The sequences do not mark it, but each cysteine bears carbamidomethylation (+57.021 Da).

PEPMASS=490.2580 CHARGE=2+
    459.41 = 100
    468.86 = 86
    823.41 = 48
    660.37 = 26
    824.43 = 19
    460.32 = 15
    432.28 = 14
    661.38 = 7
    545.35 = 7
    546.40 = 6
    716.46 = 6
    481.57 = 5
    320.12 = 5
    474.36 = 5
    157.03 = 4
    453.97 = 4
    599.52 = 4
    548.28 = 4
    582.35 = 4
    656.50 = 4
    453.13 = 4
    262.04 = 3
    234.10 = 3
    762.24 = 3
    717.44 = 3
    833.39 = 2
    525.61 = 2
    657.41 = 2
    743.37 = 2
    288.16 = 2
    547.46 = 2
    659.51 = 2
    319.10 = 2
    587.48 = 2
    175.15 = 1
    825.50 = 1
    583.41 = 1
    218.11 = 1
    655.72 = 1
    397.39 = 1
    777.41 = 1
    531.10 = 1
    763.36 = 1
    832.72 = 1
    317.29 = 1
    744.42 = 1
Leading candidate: [+43.0058]-LYDIDVAK, probability 85%
Chemical formula: C44H70N10O15; Mass error: -0.8 ppm; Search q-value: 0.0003; Protein: Large ribosomal subunit protein uL23 (RPL23A, P62750); Organism: Homo sapiens; Order taken from the database: D5-V6
Assigned peaks:
    459.41 = 100 unknown
    468.86 = 86 unknown
    823.41 = 48 y7
    660.37 = 26 y6
    824.43 = 19 y7 13C
    460.32 = 15 unknown
    432.28 = 14 y4
    661.38 = 7 y6 13C
    545.35 = 7 y5
    546.40 = 6 unknown
    716.46 = 6 unknown
    481.57 = 5 unknown
    320.12 = 5 b2
    474.36 = 5 unknown
    157.03 = 4 b1
    453.97 = 4 unknown
    599.52 = 4 unknown
    548.28 = 4 b4
    582.35 = 4 unknown
    656.50 = 4 unknown
    453.13 = 4 unknown
    262.04 = 3 unknown
    234.10 = 3 unknown
    762.24 = 3 b6
    717.44 = 3 unknown
    833.39 = 2 b7
    525.61 = 2 unknown
    657.41 = 2 unknown
    743.37 = 2 unknown
    288.16 = 2 unknown
    547.46 = 2 unknown
    659.51 = 2 unknown
    319.10 = 2 unknown
    587.48 = 2 unknown
    175.15 = 1 unknown
    825.50 = 1 unknown
    583.41 = 1 unknown
    218.11 = 1 y2
    655.72 = 1 unknown
    397.39 = 1 unknown
    777.41 = 1 unknown
    531.10 = 1 unknown
    763.36 = 1 b6 13C
    832.72 = 1 unknown
    317.29 = 1 unknown
    744.42 = 1 unknown

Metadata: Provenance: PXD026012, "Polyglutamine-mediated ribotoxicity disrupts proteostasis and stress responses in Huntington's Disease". Species listed for the study: Homo sapiens and Mus musculus. Conditions of this sample: method: CID, ion trap MS/MS peak list (MaxQuant). Digestion of the proteins employed trypsin. MS2 resolution: low (0.5 m/z tolerance).